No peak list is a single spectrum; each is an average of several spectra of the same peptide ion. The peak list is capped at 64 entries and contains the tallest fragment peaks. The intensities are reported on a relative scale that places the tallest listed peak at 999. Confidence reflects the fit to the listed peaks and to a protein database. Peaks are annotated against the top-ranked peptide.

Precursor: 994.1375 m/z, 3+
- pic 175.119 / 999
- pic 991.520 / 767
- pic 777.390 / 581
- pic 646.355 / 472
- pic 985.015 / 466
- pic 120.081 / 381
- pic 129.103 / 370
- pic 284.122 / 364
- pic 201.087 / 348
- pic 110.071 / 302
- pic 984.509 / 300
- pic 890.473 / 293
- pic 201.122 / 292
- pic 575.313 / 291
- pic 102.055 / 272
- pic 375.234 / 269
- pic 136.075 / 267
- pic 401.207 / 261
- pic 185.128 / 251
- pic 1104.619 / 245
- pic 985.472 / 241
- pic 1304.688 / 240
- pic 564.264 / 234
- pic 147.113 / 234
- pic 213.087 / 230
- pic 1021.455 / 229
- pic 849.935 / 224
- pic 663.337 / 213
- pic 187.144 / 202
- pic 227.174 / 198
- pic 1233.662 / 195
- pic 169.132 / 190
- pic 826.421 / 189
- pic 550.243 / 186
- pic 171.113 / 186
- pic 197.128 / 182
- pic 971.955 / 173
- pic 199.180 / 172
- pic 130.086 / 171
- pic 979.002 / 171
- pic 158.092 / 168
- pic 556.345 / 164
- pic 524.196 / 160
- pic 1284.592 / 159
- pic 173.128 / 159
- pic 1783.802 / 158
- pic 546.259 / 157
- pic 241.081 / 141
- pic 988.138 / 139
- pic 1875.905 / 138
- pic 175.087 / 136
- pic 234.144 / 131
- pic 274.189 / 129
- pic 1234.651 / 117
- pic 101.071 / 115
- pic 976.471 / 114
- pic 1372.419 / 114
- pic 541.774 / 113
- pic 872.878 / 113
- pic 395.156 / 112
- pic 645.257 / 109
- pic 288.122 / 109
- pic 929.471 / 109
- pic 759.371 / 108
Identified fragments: 175.119 = y1 +R; 274.189 = y2 +V; 375.234 = y3 +T; 575.313 = y5 +AE; 646.355 = y6 +A; 777.390 = y7 +M; 890.473 = y8 +L; 991.520 = y9 +T; 1104.619 = y10 +I; 1233.662 = y11 +E; 1304.688 = y12 +A; 185.128 = b2 +IA; 401.207 = b4 +DT; 564.264 = b5 +Y; 663.337 = b6 +V; 158.092 = y1-NH3; 759.371 = y7-H2O; 546.259 = b5-H2O; 988.138 = precursor-H2O+++; 173.128 = internal TV-CO; 201.087 = internal AE; 201.122 = internal TV; 213.087 = internal PD; 284.122 = internal PDA; 288.122 = internal ADT; 102.055 = imm E; 136.075 = imm Y; 1234.651 = y11 13C
Candidate peptides: {"IADTYVN(+0.98)DEPDAEELAEITLMAAETVR": 0.99}
PTMs: deamidation on N7
Formula: C127H202N30O50S
Theoretical neutral mass: 2979.3907 Da
Intensity explained: 54%
Bond coverage: 15 of 26
Protein's organism: Escherichia coli
Residues the ladder does not order: I1-A2, D3-T4, N7-L15, A23-E24

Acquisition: Species: Escherichia coli. Fragmentation: HCD.